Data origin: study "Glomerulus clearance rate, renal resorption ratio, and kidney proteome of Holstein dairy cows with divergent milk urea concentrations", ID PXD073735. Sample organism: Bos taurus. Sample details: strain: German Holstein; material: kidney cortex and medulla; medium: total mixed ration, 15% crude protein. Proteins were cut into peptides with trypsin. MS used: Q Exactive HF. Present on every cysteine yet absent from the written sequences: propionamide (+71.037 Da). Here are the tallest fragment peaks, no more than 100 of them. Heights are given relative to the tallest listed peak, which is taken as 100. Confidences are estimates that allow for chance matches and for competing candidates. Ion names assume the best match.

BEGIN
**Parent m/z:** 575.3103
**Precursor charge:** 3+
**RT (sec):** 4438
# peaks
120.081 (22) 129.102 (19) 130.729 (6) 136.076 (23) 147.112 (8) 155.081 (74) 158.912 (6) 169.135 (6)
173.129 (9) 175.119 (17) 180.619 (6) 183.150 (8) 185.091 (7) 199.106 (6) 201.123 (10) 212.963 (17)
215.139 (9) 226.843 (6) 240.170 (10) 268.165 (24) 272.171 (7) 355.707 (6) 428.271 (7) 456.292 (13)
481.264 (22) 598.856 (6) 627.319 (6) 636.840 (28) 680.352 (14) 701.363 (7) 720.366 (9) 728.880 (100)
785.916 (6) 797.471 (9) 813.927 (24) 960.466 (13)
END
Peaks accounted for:
  175.119 y1
  272.171 y2
  428.271 y3
  701.363 y6
  481.264 y8 2+
  636.840 y11 2+
  680.352 y12 2+
  728.880 y13 2+
  813.927 y15 2+
  155.081 b2
  268.165 b3
  720.366 y13-NH3 2+
  240.170 a3
  185.091 internal PS
  215.139 internal LT
  120.081 Imm-F
Best candidate: PGLPSPVDFLTGDRPR
Estimated probability: 99%
Modifications: none
Chemical formula: C77H122N22O23
Monoisotopic mass: 1722.9053 Da
Precursor error: +2.2 ppm
Explained intensity: 67%
Cleavages seen: 10 of 15
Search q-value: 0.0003
Observed mass: 1722.909 Da
Order not fixed by the main ion series: P6-D8, F9-L10, T11-D13